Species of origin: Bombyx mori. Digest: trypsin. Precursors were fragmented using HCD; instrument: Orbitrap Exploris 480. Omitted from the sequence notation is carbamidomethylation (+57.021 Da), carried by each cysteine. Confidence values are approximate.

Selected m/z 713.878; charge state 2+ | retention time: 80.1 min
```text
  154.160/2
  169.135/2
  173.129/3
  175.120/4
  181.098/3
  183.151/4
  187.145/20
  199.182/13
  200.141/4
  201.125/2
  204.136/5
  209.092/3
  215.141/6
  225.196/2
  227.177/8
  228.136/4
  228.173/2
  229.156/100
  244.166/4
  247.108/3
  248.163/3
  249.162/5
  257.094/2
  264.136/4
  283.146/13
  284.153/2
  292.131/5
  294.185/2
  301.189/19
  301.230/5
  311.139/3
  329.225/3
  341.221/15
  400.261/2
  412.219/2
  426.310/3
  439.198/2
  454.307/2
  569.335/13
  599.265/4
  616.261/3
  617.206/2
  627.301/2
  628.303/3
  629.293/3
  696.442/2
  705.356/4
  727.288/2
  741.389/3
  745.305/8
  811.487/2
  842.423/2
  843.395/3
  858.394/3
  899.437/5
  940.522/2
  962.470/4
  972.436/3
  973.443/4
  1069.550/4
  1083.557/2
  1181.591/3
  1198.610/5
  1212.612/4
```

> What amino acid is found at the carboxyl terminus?
Leucine or isoleucine (L/I).

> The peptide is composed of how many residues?
It has 12 residues.

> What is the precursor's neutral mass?
1425.741 Da. Working: subtract the proton mass 1.00728 from the m/z, then multiply by 2.

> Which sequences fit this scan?
LLNIKNDEEEPL
Posterior probability: 99%

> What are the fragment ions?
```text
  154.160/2 unknown
  169.135/2 unknown
  173.129/3 unknown
  175.120/4 unknown
  181.098/3 unknown
  183.151/4 unknown
  187.145/20 unknown
  199.182/13 a2
  200.141/4 int. LN-28
  201.125/2 unknown
  204.136/5 unknown
  209.092/3 unknown
  215.141/6 unknown
  225.196/2 unknown
  227.177/8 b2
  228.136/4 int. LN
  228.173/2 unknown
  229.156/100 y2
  244.166/4 unknown
  247.108/3 unknown
  248.163/3 unknown
  249.162/5 unknown
  257.094/2 unknown
  264.136/4 unknown
  283.146/13 unknown
  284.153/2 unknown
  292.131/5 unknown
  294.185/2 unknown
  301.189/19 unknown
  301.230/5 unknown
  311.139/3 unknown
  329.225/3 unknown
  341.221/15 b3
  400.261/2 unknown
  412.219/2 unknown
  426.310/3 a4
  439.198/2 unknown
  454.307/2 b4
  569.335/13 unknown
  599.265/4 unknown
  616.261/3 unknown
  617.206/2 unknown
  627.301/2 unknown
  628.303/3 unknown
  629.293/3 unknown
  696.442/2 b6
  705.356/4 parent-17^2
  727.288/2 unknown
  741.389/3 unknown
  745.305/8 unknown
  811.487/2 b7
  842.423/2 unknown
  843.395/3 unknown
  858.394/3 unknown
  899.437/5 unknown
  940.522/2 b8
  962.470/4 unknown
  972.436/3 unknown
  973.443/4 y8
  1069.550/4 b9
  1083.557/2 unknown
  1181.591/3 b10-17
  1198.610/5 b10
  1212.612/4 unknown
```

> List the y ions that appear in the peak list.
y2 and y8.